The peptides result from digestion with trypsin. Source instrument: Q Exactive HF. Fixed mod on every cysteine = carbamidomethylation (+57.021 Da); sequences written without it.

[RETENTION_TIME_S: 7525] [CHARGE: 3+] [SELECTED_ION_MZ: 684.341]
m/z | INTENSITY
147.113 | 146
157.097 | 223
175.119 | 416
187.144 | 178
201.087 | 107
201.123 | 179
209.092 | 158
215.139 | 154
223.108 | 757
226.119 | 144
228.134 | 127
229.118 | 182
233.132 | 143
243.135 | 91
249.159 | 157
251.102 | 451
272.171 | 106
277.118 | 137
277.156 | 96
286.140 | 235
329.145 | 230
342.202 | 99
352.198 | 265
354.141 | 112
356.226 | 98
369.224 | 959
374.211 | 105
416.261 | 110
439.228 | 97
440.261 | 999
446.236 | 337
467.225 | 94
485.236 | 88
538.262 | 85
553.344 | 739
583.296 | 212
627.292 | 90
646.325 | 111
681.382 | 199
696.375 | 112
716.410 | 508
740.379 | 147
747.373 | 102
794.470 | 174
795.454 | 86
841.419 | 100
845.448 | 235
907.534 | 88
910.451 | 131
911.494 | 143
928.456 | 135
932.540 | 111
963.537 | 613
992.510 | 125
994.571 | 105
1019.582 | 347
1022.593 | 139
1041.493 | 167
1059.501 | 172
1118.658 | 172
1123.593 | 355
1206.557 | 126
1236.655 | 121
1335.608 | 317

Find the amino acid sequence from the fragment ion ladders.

Precursor m/z 684.341 at 3+ works out to 2050.001 Da neutral mass.

y series, read from the C-terminus, beginning at water plus a proton (19.018):
y1 175.119: +156.101 = R
y2 272.171: +97.052 = P
y3 369.224: +97.053 = P
y4 440.261: +71.037 = A
y5 553.344: +113.083 = L/I
y6 716.410: +163.066 = Y
y7 845.448: +129.038 = E
y8 992.510: +147.062 = F
Last y -> MH+ (whole peptide): 1058.50 = an unread stretch

We read the b series from the N-terminus, starting from a proton (1.007):
b? 627.292: +626.285 = an unread stretch
b? 740.379: +113.087 = L/I
b? 841.419: +101.040 = T
b? 928.456: +87.037 = S
b? 1059.501: +131.045 = M
b? 1206.557: +147.056 = F
b? 1335.608: +129.051 = E

Putting the steps together: <626.285>LTSMFEYLAPPR. This is not a full sequence. Mass does not tell L from I, so L stands for either.

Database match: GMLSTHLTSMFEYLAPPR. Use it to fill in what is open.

GMLSTH accounts for the 626.285 gap (calc. 626.285).
Its calculated mass is 2050.002 Da, and the precursor gives 2050.001.

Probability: 0.99
Fragment ions:
175.119: y1 +R
272.171: y2 +P
369.224: y3 +P
440.261: y4 +A
553.344: y5 +L
716.410: y6 +Y
845.448: y7 +E
992.510: y8 +F
627.292: b6
740.379: b7 +L
841.419: b8 +T
928.456: b9 +S
1059.501: b10 +M
1206.557: b11 +F
1335.608: b12 +E
352.198: y3-NH3
910.451: b9-H2O
1041.493: b10-H2O
187.144: int. LT-CO
201.123: int. LS
215.139: int. LT
249.159: int. YL-CO
277.118: int. FE
277.156: int. YL
439.228: int. LSTH